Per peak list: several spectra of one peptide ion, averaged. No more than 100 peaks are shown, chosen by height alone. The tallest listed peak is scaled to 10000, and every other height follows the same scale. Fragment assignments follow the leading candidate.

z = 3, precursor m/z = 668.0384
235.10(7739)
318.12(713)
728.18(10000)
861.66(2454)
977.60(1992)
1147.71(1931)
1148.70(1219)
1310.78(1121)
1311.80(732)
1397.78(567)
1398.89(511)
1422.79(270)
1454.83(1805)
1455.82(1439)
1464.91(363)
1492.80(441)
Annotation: y8 = 977.60 | y10 = 1147.71 | y11 = 1310.78 | y12 = 1397.78 | y13 = 1454.83 | y13^2+ = 728.18 | y16-18^2+ = 861.66 | a2 = 235.10 | y10 13C = 1148.70 | y11 13C = 1311.80 | y12 13C = 1398.89 | y13 13C = 1455.82
Suggested sequence: VYATIGSYGIYRPLSITK
How sure: probable
Calculated monoisotopic mass: 2001.0935 Da
Explained intensity: 95%
Cleavages seen: 5 of 17
Order taken from the database: V1-I5, G9-I10, Y11-K18

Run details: Biological source: Escherichia coli. The technique used to fragment the peptides was HCD. Fragment masses are of low resolution, good to about 0.5 m/z.